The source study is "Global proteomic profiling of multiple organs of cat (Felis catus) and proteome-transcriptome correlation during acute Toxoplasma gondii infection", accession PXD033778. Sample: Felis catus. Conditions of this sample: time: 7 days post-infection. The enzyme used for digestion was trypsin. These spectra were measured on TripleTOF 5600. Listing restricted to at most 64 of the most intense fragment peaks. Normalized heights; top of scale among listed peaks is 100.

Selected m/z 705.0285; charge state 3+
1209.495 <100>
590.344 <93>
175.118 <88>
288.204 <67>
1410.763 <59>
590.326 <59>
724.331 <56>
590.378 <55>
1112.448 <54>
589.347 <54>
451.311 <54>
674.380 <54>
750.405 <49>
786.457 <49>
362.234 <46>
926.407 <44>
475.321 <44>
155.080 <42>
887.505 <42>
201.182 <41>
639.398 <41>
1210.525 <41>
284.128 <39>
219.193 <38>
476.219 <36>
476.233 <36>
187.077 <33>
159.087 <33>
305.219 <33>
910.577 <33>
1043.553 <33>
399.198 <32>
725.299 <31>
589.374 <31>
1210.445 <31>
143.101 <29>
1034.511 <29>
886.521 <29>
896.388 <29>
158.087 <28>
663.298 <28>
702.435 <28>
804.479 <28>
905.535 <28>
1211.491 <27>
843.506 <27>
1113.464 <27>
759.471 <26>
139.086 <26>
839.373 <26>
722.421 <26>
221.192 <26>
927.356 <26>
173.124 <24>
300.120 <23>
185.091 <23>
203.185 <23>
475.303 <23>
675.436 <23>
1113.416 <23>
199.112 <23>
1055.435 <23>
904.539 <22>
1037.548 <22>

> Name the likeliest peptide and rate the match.
(itraq8)-GLNLTTPGESDGFC(cam)ANR, probability 90%

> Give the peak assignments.
175.118 (y1); 362.234 (b1); 475.321 (b2); 702.435 (b4); 724.331 (y6); 786.457 (b5-NH3); 886.521 (b6-H2O); 887.505 (b6-NH3); 904.539 (b6); 1055.435 (y9); 1112.448 (y10); 1209.495 (y11)

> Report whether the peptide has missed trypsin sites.
Count: 0.